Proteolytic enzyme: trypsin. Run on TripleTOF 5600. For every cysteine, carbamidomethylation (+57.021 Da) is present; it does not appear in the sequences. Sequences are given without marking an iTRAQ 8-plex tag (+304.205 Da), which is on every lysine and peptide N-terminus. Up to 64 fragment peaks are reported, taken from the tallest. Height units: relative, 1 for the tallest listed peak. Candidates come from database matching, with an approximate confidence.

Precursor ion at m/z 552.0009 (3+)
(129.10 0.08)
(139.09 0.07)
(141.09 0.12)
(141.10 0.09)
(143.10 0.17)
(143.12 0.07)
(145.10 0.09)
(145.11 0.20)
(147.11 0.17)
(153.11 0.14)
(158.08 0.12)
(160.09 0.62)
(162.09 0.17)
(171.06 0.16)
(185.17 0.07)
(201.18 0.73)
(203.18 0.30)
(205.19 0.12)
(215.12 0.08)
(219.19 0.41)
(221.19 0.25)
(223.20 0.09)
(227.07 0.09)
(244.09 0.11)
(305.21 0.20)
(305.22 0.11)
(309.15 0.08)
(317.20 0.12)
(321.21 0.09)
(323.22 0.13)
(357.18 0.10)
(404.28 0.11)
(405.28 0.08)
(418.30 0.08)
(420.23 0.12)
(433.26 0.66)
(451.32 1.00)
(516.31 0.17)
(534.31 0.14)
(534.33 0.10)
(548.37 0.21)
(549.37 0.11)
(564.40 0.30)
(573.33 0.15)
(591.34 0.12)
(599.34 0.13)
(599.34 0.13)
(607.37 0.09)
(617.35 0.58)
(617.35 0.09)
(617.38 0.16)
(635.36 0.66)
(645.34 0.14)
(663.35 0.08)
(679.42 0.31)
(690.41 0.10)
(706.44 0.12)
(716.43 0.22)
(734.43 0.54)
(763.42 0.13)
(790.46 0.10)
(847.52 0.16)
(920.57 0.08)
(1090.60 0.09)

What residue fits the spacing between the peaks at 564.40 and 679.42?
For a gap of 115.02, the match is aspartate (D), with residue mass 115.03.

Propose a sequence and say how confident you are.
{"QTTVIQDLK": "very strong, 99%"}

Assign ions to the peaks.
451.32  y1
635.36  b3
433.26  b1
734.43  b4
679.42  y3
564.40  y2
716.43  b4-H2O
516.31  b2-H2O
847.52  b5
534.31  b2
706.44  a4
357.18  internal IQD
790.46  y4-NH3
607.37  a3
617.35  b3-H2O
1090.60  b7
405.28  a1
920.57  y5

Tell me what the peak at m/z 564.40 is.
You are looking at y2 at m/z 564.40, which corresponds to the last 2 residues (LK), charge 1+.

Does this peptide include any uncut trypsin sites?
No, none.